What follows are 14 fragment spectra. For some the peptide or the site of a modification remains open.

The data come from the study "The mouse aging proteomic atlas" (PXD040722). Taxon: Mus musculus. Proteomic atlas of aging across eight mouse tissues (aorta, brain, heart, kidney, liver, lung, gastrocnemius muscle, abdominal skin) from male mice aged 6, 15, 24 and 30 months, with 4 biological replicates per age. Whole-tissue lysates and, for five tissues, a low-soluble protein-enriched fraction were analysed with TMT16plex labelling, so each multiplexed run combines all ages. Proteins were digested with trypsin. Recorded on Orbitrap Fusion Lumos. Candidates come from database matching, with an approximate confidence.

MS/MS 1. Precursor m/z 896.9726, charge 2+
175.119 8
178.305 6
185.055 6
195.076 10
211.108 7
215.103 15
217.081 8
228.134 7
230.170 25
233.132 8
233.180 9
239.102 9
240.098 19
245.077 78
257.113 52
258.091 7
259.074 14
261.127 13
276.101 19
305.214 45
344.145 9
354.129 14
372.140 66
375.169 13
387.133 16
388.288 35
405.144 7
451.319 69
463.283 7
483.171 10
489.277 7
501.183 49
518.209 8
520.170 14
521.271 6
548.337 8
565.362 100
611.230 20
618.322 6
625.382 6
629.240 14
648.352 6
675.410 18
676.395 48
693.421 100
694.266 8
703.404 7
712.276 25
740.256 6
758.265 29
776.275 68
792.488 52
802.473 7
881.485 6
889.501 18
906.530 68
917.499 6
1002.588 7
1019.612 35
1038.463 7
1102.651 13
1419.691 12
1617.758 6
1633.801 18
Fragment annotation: -
Likeliest peptide: unidentified
Neutral mass: 1791.931 Da

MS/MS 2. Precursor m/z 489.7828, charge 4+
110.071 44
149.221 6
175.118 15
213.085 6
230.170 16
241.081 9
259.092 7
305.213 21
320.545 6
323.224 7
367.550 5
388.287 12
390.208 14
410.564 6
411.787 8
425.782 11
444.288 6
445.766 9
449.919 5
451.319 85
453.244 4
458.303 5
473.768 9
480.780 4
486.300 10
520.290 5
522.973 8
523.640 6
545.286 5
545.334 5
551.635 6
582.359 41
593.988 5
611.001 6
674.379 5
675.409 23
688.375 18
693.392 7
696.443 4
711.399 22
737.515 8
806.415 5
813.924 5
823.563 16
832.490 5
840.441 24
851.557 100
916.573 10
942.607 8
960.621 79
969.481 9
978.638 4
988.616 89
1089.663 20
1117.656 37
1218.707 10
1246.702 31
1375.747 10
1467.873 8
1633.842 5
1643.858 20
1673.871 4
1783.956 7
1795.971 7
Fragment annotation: -
Likeliest peptide: no reliable match
Neutral mass: 1955.102 Da

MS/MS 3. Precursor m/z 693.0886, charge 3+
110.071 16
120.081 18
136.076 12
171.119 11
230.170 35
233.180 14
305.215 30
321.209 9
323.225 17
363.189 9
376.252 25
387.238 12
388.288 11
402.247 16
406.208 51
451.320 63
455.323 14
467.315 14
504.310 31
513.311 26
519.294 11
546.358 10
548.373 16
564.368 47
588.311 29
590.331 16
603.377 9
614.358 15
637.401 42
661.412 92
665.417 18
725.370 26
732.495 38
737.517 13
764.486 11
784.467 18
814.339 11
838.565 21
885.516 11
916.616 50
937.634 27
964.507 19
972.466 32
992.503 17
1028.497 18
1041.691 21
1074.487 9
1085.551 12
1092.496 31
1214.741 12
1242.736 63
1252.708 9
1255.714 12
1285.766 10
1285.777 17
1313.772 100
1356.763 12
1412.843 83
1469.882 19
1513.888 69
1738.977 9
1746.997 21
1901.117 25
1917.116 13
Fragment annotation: 451.320 (y1 +K[+304.2071]), 548.373 (y2 +P), 737.517 (b1 +[+304.2071]-K[+304.2071]), 937.634 (b3 +IS), 1285.766 (b7), 120.081 (F immonium), 305.215 (tag ion)
Likeliest peptide: [+304.2071]-K[+304.2071]ISSSSSPFPK[+304.2071] (60%)
Neutral mass: 2076.244 Da

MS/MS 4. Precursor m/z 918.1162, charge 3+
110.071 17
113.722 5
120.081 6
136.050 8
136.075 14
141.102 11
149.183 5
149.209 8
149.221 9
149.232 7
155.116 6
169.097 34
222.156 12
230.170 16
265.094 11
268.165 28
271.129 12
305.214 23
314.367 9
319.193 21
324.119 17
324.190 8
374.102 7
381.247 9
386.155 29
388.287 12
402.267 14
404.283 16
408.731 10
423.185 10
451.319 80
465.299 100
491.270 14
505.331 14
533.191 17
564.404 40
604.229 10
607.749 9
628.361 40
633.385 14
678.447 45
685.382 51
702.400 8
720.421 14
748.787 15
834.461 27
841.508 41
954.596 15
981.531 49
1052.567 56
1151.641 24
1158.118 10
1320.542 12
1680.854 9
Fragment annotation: -
Likeliest peptide: unknown
Neutral mass: 2751.327 Da

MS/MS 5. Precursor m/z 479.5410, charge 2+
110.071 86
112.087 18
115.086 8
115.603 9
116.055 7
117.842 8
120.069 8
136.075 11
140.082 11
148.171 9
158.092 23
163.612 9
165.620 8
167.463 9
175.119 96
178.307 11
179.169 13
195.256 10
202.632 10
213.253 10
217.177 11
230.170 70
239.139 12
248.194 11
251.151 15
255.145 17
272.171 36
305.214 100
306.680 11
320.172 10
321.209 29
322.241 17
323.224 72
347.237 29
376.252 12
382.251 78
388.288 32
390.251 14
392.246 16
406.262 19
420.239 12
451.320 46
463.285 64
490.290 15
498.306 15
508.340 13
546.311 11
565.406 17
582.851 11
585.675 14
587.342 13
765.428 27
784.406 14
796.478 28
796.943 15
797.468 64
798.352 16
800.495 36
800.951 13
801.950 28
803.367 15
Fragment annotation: -
Likeliest peptide: no confident match
Neutral mass: 957.067 Da

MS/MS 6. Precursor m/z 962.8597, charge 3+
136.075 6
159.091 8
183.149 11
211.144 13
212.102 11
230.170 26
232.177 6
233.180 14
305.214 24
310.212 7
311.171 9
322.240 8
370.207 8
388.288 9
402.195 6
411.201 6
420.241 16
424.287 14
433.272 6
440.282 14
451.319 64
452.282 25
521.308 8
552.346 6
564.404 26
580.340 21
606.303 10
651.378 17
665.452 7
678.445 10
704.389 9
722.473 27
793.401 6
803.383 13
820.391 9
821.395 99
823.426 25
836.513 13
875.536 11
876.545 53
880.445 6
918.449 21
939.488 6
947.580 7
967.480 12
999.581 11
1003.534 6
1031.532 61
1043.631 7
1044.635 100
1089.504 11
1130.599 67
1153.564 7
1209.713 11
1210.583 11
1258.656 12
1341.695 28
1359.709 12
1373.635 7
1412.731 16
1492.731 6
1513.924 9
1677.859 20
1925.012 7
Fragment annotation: -
Likeliest peptide: unknown
Neutral mass: 2885.557 Da

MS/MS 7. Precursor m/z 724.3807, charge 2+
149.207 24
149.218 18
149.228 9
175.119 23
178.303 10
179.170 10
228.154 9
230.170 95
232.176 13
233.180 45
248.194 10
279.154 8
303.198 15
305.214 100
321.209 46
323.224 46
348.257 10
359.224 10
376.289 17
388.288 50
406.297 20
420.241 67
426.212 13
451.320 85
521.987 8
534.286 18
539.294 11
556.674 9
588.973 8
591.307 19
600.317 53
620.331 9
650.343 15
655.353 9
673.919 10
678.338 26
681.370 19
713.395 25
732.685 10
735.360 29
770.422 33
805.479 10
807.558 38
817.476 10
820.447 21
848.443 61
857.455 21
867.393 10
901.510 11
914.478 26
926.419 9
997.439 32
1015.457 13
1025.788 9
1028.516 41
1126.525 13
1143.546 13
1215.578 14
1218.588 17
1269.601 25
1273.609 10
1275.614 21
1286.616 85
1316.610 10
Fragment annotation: -
Likeliest peptide: not identified
Neutral mass: 1446.747 Da

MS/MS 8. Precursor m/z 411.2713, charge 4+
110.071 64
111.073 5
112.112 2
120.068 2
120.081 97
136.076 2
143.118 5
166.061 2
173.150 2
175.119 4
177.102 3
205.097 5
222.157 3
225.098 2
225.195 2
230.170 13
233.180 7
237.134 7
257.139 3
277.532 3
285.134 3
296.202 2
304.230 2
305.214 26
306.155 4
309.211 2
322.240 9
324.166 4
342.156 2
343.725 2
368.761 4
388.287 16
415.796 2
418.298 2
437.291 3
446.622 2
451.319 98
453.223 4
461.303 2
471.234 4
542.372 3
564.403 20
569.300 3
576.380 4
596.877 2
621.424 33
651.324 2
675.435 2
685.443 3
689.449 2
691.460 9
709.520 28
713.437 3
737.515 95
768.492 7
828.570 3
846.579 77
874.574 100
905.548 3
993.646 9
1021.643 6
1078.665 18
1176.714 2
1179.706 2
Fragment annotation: -
Likeliest peptide: not identified
Neutral mass: 1641.056 Da

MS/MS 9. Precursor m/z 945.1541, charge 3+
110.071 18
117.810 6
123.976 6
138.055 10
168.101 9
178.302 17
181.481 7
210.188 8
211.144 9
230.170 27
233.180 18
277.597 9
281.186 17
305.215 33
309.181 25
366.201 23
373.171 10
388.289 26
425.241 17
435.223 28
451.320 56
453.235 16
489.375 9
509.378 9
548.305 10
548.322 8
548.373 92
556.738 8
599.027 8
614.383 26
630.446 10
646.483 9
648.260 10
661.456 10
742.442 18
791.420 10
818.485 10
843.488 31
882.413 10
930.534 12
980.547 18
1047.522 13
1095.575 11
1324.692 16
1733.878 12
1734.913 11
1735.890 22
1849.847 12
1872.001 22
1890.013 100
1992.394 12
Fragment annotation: -
Likeliest peptide: no peptide assigned
Neutral mass: 2832.440 Da

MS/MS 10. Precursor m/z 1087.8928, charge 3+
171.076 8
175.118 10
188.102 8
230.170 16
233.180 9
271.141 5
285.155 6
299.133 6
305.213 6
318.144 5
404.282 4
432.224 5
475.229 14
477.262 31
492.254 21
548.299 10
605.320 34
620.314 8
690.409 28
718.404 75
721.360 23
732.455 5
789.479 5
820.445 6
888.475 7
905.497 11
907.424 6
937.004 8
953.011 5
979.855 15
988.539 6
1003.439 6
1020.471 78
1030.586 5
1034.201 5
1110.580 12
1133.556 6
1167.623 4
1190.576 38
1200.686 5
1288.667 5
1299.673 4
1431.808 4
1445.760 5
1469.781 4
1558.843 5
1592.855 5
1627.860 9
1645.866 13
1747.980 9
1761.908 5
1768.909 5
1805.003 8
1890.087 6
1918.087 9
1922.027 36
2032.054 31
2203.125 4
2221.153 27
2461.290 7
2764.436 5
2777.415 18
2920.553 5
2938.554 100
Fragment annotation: -
Likeliest peptide: unassigned
Neutral mass: 3260.657 Da

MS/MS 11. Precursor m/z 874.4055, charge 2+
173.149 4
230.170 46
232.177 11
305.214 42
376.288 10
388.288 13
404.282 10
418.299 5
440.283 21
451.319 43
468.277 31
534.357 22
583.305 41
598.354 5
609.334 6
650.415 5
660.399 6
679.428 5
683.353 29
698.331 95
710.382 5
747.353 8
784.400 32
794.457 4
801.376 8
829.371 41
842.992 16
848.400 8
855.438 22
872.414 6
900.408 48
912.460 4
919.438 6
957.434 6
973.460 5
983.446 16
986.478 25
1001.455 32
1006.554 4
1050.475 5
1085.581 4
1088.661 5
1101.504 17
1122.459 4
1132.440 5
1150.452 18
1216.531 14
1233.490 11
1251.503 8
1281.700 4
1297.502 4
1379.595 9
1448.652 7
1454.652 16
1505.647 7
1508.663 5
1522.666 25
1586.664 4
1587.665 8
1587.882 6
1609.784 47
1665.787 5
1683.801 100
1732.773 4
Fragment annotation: 451.319 (y1 +K[+304.2071]), 598.354 (y2 +M[+15.9949]), 747.353 (y3 +C[+45.9877]), 848.400 (y4 +T), 919.438 (y5 +A), 1050.475 (y6 +M), 468.277 (b1 +[+304.2071]-Y), 583.305 (b2 +D), 698.331 (b3 +D), 829.371 (b4 +M), 900.408 (b5 +A), 1001.455 (b6 +T), 1150.452 (b7 +C[+45.9877]), 534.357 (y2-CH4SO), 683.353 (y3-CH4SO), 784.400 (y4-CH4SO), 855.438 (y5-CH4SO), 986.478 (y6-CH4SO), 1101.504 (y7-CH4SO), 1216.531 (y8-CH4SO), 983.446 (b6-H2O), 1132.440 (b7-H2O), 1233.490 (b8-CH4SO), 440.283 (a1), 801.376 (a4), 872.414 (a5), 973.460 (a6), 1122.459 (a7), 305.214 (tag ion)
Likeliest peptide: [+304.2071]-YDDMATC[+45.9877]M[+15.9949]K[+304.2071] (90%)
Neutral mass: 1746.796 Da

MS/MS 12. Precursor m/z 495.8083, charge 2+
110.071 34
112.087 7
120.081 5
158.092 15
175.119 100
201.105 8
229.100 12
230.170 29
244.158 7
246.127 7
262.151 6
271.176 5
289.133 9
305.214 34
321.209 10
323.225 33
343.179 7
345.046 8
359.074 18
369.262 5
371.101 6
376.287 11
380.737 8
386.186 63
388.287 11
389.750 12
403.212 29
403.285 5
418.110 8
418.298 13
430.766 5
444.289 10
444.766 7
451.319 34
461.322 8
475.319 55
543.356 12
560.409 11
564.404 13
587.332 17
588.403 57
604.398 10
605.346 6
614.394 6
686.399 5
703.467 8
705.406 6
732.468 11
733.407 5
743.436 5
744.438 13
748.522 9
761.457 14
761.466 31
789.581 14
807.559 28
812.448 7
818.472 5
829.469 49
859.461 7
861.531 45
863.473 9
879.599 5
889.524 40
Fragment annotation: -
Likeliest peptide: no confident match
Neutral mass: 989.602 Da

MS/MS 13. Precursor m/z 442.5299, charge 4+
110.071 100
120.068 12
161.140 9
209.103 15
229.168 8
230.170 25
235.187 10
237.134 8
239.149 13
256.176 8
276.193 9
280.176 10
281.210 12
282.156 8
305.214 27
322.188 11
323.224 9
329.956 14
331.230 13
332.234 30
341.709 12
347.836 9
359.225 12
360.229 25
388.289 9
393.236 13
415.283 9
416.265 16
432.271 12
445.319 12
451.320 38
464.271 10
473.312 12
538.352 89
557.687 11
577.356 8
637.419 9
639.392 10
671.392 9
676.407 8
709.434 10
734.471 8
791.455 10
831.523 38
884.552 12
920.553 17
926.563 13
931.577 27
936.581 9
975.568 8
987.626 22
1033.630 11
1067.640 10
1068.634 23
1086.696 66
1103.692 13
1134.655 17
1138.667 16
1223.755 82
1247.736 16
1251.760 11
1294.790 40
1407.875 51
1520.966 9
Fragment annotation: -
Likeliest peptide: unidentified
Neutral mass: 1766.090 Da

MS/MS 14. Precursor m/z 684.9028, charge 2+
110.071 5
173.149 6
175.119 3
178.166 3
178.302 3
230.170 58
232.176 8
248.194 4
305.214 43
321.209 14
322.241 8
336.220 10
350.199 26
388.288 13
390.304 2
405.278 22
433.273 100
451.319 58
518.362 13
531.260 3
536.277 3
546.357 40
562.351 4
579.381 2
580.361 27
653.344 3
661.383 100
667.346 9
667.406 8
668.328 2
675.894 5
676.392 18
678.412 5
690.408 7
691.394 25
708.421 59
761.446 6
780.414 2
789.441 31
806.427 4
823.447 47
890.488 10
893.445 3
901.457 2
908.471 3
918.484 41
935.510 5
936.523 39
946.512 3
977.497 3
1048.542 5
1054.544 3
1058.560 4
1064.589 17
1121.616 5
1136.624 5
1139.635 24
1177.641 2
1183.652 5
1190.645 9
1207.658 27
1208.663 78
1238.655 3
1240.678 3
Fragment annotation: -
Likeliest peptide: no confident match
Neutral mass: 1367.791 Da